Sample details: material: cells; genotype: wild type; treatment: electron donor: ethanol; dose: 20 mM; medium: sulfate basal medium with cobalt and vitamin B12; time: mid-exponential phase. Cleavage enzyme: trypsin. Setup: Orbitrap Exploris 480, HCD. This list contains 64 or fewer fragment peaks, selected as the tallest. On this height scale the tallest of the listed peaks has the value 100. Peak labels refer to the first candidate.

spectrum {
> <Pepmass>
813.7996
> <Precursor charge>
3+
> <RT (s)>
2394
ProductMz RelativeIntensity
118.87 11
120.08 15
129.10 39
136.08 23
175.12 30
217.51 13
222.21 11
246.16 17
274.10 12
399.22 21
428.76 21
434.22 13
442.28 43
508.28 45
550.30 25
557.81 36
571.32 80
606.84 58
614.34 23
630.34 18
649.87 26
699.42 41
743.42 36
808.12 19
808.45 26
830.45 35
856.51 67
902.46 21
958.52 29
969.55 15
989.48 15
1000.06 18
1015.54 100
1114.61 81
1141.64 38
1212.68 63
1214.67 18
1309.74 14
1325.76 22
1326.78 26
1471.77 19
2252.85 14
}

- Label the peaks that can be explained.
  y1: 175.12
y2: 246.16
y4: 442.28
y5: 571.32
y6: 699.42
y7: 830.45
y8: 958.52
y9: 1015.54
y9^2: 508.28
y10: 1114.61
y10^2: 557.81
y11^2: 614.34
y12^2: 649.87
b3: 434.22
b5: 630.34
b6: 743.42
b7: 856.51
b7^2: 428.76
b10: 1141.64
b11: 1212.68
b11^2: 606.84
b12: 1325.76
parent-NH3^3: 808.12
internal ILGD: 399.22
imm. Y: 136.08

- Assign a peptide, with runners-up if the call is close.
  1. YRNPVLILGDAIVGQMKEPVAR	very likely

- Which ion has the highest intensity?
  m/z 1015.54, ion y9, the last 9 residues (GQMKEPVAR), charge 1+.

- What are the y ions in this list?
  y1, y2, y4, y5, y6, y7, y8, y9, y10, y11 and y12.